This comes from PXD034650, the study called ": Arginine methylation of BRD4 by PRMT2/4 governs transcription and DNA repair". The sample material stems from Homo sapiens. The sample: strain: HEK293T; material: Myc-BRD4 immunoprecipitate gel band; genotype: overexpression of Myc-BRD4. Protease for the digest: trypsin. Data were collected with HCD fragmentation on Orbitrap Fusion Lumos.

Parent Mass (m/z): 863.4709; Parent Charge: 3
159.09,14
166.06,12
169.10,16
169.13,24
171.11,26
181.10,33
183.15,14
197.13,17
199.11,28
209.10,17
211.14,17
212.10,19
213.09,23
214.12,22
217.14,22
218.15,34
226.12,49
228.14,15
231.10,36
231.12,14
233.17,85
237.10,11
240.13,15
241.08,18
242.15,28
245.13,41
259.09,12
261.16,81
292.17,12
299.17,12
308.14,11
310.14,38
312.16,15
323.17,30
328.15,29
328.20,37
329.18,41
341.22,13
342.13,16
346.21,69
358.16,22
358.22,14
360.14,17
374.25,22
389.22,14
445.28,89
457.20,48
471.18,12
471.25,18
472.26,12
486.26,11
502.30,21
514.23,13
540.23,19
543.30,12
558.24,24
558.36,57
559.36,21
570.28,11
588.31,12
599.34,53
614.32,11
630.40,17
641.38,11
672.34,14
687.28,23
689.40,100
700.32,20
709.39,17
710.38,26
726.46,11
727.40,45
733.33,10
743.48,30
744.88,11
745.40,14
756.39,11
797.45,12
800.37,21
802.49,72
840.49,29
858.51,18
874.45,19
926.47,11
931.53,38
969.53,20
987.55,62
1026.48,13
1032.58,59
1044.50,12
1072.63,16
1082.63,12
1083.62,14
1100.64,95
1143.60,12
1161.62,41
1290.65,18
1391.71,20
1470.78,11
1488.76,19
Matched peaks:
m/z 171.11: int. PT-CO
m/z 181.10: int. PT-H2O
m/z 183.15: int. LP-CO
m/z 199.11: int. PT
m/z 211.14: int. LP
m/z 213.09: int. TE-H2O
m/z 217.14: int. IM-CO
m/z 218.15: y2
m/z 228.14: int. VQ
m/z 231.10: int. TE
m/z 233.17: a2
m/z 241.08: int. EE-H2O
m/z 242.15: int. LQ
m/z 245.13: int. IM
m/z 259.09: int. EE
m/z 261.16: b2
m/z 299.17: int. VQA
m/z 310.14: int. PTE-H2O
m/z 328.15: int. PTE
m/z 328.20: y3-H2O
m/z 329.18: y3-NH3
m/z 341.22: int. IVQ
m/z 342.13: int. TEE-H2O
m/z 346.21: y3
m/z 358.16: int. IN[Deamidated]E
m/z 358.22: int. IMI
m/z 360.14: int. TEE
m/z 374.25: b3
m/z 389.22: int. FLQ
m/z 445.28: y4
m/z 457.20: int. PTEE
m/z 471.25: int. IN[Deamidated]EL
m/z 472.26: int. MIVQ
m/z 486.26: int. KIN[Deamidated]E
m/z 502.30: b4
m/z 558.24: int. PTEET
m/z 558.36: y5
m/z 599.34: b10++
m/z 630.40: b5
m/z 687.28: int. PTEETE
m/z 689.40: y6
m/z 726.46: b6-NH3
m/z 743.48: b6
m/z 744.88: y13++
m/z 802.49: y7
m/z 858.51: b7
m/z 931.53: y8
m/z 969.53: b8-H2O
m/z 987.55: b8
m/z 1032.58: y9
m/z 1082.63: b9-H2O
m/z 1083.62: b9-NH3
m/z 1100.64: b9
m/z 1161.62: y10
m/z 1290.65: y11
m/z 1391.71: y12
m/z 1488.76: y13
Candidate: LFLQKIN[Deamidated]ELPTEETEIMIVQAK [very strong, 99%]
Calculated monoisotopic mass: 2587.3819 Da
Intensity explained: 72%
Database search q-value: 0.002
Observed mass: 2587.391 Da